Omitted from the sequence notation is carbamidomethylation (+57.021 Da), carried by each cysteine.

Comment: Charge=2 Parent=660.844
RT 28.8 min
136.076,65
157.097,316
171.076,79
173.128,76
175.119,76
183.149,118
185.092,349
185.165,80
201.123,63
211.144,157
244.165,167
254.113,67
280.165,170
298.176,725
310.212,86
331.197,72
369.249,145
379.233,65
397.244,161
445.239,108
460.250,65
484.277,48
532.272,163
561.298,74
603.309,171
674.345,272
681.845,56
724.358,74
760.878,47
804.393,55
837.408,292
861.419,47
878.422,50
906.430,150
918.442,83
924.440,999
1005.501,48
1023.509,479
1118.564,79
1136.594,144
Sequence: SPLVSYAASGGSPK
Estimated confidence: almost certain
Mods: none
Monoisotopic mass: 1319.6721 Da
Intensity explained: 84%
Bonds covered: 10 of 13
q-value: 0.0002
Protein match: Rho guanine nucleotide exchange factor 26 (Arhgef26, D3YYY8)
Residues: 112-125
Species: Mus musculus
Neutral mass: 1319.673 Da
Ion assignments:
136.076	imm Y
157.097	a2
183.149	int(PL-CO)
185.092	b2
211.144	int(PL)
244.165	y2
280.165	b3-H2O
298.176	b3
310.212	int(PLV)
331.197	y3
369.249	a4
379.233	b4-H2O
397.244	b4
445.239	y5
484.277	b5
532.272	y6
603.309	y7
674.345	y8
837.408	y9
906.430	y10-H2O
924.440	y10
1005.501	y11-H2O
1023.509	y11
1136.594	y12

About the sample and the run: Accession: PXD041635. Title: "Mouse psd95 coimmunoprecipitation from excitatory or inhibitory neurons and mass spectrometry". Source organism: Mus musculus. Sample conditions: genotype: PSD95-GFP knock-in, Cre in vGAT inhibitory neurons; neuron type: inhibitory; extract: GFP nanobody pull-down of PSD95 complexes. The protease used was trypsin. Run on LTQ, fragmented with HCD.